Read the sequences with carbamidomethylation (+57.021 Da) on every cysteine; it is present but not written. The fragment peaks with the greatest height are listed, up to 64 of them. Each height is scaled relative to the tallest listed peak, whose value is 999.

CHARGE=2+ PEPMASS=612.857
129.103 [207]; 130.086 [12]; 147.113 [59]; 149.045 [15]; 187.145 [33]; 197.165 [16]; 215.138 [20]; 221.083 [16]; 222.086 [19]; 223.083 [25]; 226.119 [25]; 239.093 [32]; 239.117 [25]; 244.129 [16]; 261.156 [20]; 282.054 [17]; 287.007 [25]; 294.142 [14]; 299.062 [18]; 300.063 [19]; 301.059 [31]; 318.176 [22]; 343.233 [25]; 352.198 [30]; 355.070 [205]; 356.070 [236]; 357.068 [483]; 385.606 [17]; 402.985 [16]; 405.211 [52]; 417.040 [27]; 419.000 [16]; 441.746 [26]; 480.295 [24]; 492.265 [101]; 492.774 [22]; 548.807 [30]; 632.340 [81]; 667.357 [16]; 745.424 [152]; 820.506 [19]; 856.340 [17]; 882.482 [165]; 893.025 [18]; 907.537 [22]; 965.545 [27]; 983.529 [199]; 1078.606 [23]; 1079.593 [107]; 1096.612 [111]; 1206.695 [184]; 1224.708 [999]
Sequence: KLTHLNLSGNK (99%)
PTMs: none | Monoisotopic mass: 1223.6986 Da | Backbone bonds with an ion: 9 of 10 | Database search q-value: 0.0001
Ion assignments:
129.103 [207] y1-H2O; 130.086 [12] y1-NH3; 147.113 [59] y1; 149.045 [15] ?; 187.145 [33] ?; 197.165 [16] ?; 215.138 [20] ?; 221.083 [16] ?; 222.086 [19] ?; 223.083 [25] ?; 226.119 [25] ?; 239.093 [32] ?; 239.117 [25] ?; 244.129 [16] y2-NH3; 261.156 [20] y2; 282.054 [17] ?; 287.007 [25] ?; 294.142 [14] ?; 299.062 [18] ?; 300.063 [19] ?; 301.059 [31] ?; 318.176 [22] y3; 343.233 [25] b3; 352.198 [30] LTH internal; 355.070 [205] ?; 356.070 [236] ?; 357.068 [483] ?; 385.606 [17] ?; 402.985 [16] ?; 405.211 [52] y4; 417.040 [27] ?; 419.000 [16] ?; 441.746 [26] y8^2; 480.295 [24] b4; 492.265 [101] y9^2; 492.774 [22] ?; 548.807 [30] y10^2; 632.340 [81] y6; 667.357 [16] ?; 745.424 [152] y7; 820.506 [19] b7; 856.340 [17] ?; 882.482 [165] y8; 893.025 [18] ?; 907.537 [22] b8; 965.545 [27] ?; 983.529 [199] y9; 1078.606 [23] b10; 1079.593 [107] y10-NH3; 1096.612 [111] y10; 1206.695 [184] ?; 1224.708 [999] parent

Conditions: The study's record names Spodoptera frugiperda and Trichoplusia ni. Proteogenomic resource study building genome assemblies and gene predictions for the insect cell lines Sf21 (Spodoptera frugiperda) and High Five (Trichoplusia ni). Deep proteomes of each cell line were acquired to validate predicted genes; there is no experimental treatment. Protease for the digest: trypsin. These are deconvoluted peaks, so an ion of higher charge, the precursor included, can appear at its 1+ m/z.